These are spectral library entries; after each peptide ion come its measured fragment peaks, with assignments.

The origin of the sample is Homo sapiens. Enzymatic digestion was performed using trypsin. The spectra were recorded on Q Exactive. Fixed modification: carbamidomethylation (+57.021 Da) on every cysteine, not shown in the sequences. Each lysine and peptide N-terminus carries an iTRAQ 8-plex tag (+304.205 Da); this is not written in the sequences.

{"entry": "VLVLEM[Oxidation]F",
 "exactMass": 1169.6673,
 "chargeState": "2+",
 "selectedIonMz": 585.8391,
 "mz": [133.086, 136.076, 139.086, 140.031, 143.100, 145.100, 147.109, 158.080, 159.092, 159.103, 160.087, 161.110, 162.094, 163.110, 166.086, 166.101, 175.118, 181.064, 191.085, 201.182, 219.192, 243.134, 249.123, 253.079, 255.086, 257.093, 259.093, 284.961, 304.162, 305.210, 404.278, 465.204, 517.363, 567.225, 616.431, 690.336, 729.513, 803.422, 858.555, 916.504],
 "intensity": [15, 13, 8, 10, 5, 11, 6, 9, 9, 5, 61, 11, 24, 8, 15, 21, 16, 10, 5, 16, 16, 5, 19, 31, 100, 26, 61, 19, 10, 5, 33, 33, 37, 19, 37, 9, 9, 15, 5, 11],
 "label": ["", "", "", "", "", "", "", "", "", "", "", "", "", "", "y1", "", "", "", "", "", "", "", "y2-CH4SO", "", "", "", "", "", "", "cleaved tag", "b1", "", "b2", "", "b3", "", "b4", "", "b5", ""]}
Confidence in the match: secure, 99%